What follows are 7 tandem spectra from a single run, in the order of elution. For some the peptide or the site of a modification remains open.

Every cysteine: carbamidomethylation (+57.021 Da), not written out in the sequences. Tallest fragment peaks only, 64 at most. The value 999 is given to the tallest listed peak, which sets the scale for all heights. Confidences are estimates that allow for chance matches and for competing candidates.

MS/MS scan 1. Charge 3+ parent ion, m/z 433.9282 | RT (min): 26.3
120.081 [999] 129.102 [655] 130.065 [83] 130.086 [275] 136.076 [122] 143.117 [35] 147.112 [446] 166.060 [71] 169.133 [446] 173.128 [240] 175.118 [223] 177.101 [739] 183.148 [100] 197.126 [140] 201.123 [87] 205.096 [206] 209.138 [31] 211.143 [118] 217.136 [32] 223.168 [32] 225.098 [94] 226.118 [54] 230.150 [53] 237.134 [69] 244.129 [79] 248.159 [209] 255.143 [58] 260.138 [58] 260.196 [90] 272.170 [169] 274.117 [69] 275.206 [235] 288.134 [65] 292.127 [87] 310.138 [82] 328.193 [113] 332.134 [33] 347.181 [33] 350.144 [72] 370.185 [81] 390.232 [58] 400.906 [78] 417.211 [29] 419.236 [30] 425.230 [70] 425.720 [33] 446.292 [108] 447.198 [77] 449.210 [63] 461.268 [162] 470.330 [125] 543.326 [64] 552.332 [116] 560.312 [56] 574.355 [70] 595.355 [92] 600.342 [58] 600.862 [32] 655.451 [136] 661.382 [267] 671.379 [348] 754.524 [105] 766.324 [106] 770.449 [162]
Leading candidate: VPPN(deam)HVGKPLLK, probability 0.95
PTMs: deamidation on N4
Theoretical neutral mass: 1298.7711 Da
Order not shown by the fragments: P3-N4, G7-K8, P9-L10
Annotated peaks: 147.112 y1, 260.196 y2, 470.330 y4, 655.451 y6, 754.524 y7, 446.292 y8^2, 552.332 y10^2, 600.862 y11^2, 400.906 y11^3, 197.126 b2, 129.102 y1-H2O, 130.086 y1-NH3, 169.133 a2, 310.138 internal-PPN(deam), 350.144 internal-PN(deam)H, 447.198 internal-PPN(deam)H

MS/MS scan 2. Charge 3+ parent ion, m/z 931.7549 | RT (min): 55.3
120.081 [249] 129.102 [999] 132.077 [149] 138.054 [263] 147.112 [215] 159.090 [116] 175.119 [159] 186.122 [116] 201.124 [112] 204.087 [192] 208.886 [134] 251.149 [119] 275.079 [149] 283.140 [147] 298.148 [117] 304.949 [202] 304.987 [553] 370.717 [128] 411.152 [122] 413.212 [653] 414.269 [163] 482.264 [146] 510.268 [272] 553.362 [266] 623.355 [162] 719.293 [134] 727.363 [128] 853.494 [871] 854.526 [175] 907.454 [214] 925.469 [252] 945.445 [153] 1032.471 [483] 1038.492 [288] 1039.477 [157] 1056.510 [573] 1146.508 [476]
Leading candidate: ASTLHLSQSMPANCFNSSMNSIHEK picked at isotope +2, probability 0.90
PTMs: only the fixed ones
Theoretical neutral mass: 2790.2524 Da
Order not shown by the fragments: A1-H5, S7-S9, P11-F15, S18-M19, N20-I22, H23-E24
Annotated peaks: 147.112 y1, 413.212 y3, 727.363 y6, 945.445 y8, 1032.471 y9, 1146.508 y10, 510.268 b5, 623.355 b6, 925.469 b9, 1056.510 b10, 129.102 y1-H2O, 907.454 b9-H2O, 1038.492 b10-H2O, 1039.477 b10-NH3, 201.124 internal-LS, 251.149 internal-LH, 275.079 internal-NC, 283.140 internal-PAN, 120.081 F immonium

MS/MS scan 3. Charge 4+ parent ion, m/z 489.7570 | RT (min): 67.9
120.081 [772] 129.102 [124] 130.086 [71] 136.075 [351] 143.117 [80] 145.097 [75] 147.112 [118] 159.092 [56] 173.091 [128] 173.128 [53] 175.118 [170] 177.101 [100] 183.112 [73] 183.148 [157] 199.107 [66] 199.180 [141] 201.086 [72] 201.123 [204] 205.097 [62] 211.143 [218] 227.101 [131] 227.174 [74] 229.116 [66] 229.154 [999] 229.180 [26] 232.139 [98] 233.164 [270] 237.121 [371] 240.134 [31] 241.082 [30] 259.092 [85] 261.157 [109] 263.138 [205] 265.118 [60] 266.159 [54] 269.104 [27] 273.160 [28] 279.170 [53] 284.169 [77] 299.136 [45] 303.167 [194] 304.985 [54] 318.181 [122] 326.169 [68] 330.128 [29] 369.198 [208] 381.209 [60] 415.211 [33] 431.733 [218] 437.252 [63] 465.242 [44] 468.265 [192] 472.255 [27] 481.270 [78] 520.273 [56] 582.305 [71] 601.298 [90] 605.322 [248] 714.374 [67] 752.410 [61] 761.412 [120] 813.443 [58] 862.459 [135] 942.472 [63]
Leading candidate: FLGFVTAEEVTGVHVHGR picked at isotope +1, probability 0.99
PTMs: none
Theoretical neutral mass: 1954.0061 Da
Order not shown by the fragments: F1-L2, V5-E9, G12-V13
Annotated peaks: 175.118 y1, 232.139 y2, 369.198 y3, 468.265 y4, 605.322 y5, 303.167 y5^2, 761.412 y7, 381.209 y7^2, 862.459 y8, 431.733 y8^2, 481.270 y9^2, 261.157 b2, 318.181 b3, 465.242 b4, 472.255 y9-H2O^2, 601.298 y11-H2O^2, 233.164 a2, 437.252 a4, 330.128 internal-AEE, 120.081 F immonium

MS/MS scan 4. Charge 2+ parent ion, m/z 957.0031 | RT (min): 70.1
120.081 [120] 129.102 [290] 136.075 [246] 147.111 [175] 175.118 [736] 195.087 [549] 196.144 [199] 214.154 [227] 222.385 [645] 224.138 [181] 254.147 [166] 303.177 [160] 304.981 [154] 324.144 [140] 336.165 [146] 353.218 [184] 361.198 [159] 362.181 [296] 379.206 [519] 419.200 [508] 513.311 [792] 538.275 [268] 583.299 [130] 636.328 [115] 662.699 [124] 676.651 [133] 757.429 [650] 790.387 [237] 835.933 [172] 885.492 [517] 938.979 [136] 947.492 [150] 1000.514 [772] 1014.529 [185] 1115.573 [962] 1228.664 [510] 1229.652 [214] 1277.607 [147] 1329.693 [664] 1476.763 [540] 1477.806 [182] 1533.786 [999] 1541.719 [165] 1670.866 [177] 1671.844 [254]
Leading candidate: QLHGFTITEQPFPLQR picked at isotope +1, probability 0.99
PTMs: none
Theoretical neutral mass: 1911.0003 Da
Order not shown by the fragments: Q1-L2, P11-F12, P13-L14
Annotated peaks: 175.118 y1, 303.177 y2, 513.311 y4, 757.429 y6, 885.492 y7, 1014.529 y8, 1115.573 y9, 1228.664 y10, 1329.693 y11, 1476.763 y12, 1533.786 y13, 1670.866 y14, 835.933 y14^2, 379.206 b3, 583.299 b5, 224.138 b2-H2O, 361.198 b3-H2O, 362.181 b3-NH3, 419.200 b4-NH3, 214.154 a2, 947.492 precursor-H2O^2, 195.087 internal-HG, 120.081 F immonium

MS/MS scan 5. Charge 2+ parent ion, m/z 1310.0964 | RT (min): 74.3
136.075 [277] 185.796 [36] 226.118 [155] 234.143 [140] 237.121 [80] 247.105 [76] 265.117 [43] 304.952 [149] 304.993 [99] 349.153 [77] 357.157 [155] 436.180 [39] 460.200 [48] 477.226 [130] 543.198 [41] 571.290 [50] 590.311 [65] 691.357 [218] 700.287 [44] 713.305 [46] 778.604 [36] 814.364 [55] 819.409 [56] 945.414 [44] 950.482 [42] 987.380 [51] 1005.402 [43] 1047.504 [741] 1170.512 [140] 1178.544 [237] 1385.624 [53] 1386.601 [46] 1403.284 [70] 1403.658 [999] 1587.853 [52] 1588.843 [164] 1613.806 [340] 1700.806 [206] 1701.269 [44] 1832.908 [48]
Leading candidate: YTYGQSSMSPLPQMPMQTLQDSK picked at isotope +1, probability 0.99
PTMs: none
Theoretical neutral mass: 2617.1862 Da
Order not shown by the fragments: Y1-T2, Y3-S6, S7-M8, S9-L11, P12-Q13, P15-M16, Q20-D21, S22-K23
Annotated peaks: 234.143 y2, 477.226 y4, 590.311 y5, 691.357 y6, 819.409 y7, 1047.504 y9, 1178.544 y10, 1403.658 y12, 1700.806 y15, 265.117 b2, 700.287 b6, 460.200 y4-NH3, 247.105 b2-H2O, 987.380 b9-H2O, 237.121 a2, 226.118 internal-PQ, 357.157 internal-PQM, 436.180 internal-YGQS, 571.290 internal-PMQTL, 713.305 internal-PQMPMQ, 136.075 Y immonium

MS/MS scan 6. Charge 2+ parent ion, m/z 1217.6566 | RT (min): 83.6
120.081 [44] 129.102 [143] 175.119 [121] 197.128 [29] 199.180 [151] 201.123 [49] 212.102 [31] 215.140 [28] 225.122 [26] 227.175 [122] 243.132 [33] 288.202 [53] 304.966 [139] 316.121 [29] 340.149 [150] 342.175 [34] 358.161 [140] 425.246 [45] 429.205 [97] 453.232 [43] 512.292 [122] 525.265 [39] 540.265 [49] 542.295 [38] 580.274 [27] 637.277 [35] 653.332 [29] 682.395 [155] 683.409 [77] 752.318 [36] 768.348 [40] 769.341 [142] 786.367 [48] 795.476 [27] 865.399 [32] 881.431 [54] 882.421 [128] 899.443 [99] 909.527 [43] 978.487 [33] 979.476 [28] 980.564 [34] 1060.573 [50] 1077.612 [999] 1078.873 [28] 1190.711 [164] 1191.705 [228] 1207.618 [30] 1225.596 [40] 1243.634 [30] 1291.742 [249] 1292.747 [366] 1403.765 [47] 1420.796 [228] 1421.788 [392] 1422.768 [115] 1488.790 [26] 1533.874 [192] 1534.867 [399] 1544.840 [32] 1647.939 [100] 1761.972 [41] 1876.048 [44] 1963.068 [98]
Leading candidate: ELDLSNNLLETLPANLGLSHLR picked at isotope +2, probability 0.99
PTMs: none
Theoretical neutral mass: 2431.3071 Da
Order not shown by the fragments: E1-L2, L4-N7, G17-L18, S19-H20
Annotated peaks: 175.119 y1, 288.202 y2, 512.292 y4, 682.395 y6, 795.476 y7, 909.527 y8, 980.564 y9, 1077.612 y10, 1190.711 y11, 1291.742 y12, 1420.796 y13, 1533.874 y14, 243.132 b2, 358.161 b3, 786.367 b7, 899.443 b8, 1060.573 y10-NH3, 1403.765 y13-NH3, 225.122 b2-H2O, 340.149 b3-H2O, 453.232 b4-H2O, 540.265 b5-H2O, 768.348 b7-H2O, 769.341 b7-NH3, 881.431 b8-H2O, 882.421 b8-NH3, 1225.596 b11-NH3, 215.140 a2, 199.180 internal-LL-CO, 201.123 internal-LS, 227.175 internal-LL, 342.175 internal-NNL, 429.205 internal-LSNN, 1191.705 y11+i, 1292.747 y12+i, 1421.788 y13+i, 1534.867 y14+i

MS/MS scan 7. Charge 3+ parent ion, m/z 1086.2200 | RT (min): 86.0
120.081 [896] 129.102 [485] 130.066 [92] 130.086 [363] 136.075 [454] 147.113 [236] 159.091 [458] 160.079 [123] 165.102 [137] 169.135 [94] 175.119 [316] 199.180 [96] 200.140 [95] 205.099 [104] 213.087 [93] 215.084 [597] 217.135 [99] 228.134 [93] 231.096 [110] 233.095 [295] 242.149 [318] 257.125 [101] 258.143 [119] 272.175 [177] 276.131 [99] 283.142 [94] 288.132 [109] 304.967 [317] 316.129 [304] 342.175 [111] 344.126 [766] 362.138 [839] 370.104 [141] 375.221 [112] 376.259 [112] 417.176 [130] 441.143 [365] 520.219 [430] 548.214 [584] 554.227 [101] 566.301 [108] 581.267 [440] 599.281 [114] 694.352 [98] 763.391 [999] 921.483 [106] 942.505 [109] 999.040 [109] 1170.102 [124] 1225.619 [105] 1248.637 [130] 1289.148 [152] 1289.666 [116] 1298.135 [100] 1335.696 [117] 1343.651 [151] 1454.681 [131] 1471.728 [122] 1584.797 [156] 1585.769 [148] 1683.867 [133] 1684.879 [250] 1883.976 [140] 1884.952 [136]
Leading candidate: MTEWIQQNNILSIVLQDSLHQPQYVEK picked at isotope +2, probability 0.80
Annotated peaks: 147.113 y1, 375.221 y3, 763.391 y6, 1343.651 y11, 1471.728 y12, 1584.797 y13, 1683.867 y14, 1883.976 y16, 942.505 y16^2, 999.040 y17^2, 233.095 b2, 362.138 b3, 548.214 b4, 129.102 y1-H2O, 130.086 y1-NH3, 258.143 y2-H2O, 130.066 y2-NH3^2, 1454.681 y12-NH3, 1289.148 y22-NH3^2, 215.084 b2-H2O, 344.126 b3-H2O, 205.099 a2, 520.219 a4, 200.140 internal-NI-CO, 213.087 internal-TE-H2O, 228.134 internal-NI, 231.096 internal-TE, 242.149 internal-IQ, 257.125 internal-QQ, 288.132 internal-EW-CO, 316.129 internal-EW, 342.175 internal-NNI, 417.176 internal-TEW, 136.075 Y immonium, 159.091 W immonium, 1684.879 y14+i

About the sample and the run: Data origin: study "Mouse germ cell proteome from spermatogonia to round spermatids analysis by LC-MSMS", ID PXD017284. The specimen is from Mus musculus. Proteomic profiling of mouse male germ cells isolated at nine sub-stages of spermatogenesis, from spermatogonia through meiosis to round spermatids. Each sample's peptides were split into five high-pH fractions and each fraction was analysed three times. Sample conditions: material: male germ cells; fraction: fraction 4. Digest: trypsin. Spectra were acquired by HCD fragmentation; the instrument was Q Exactive HF.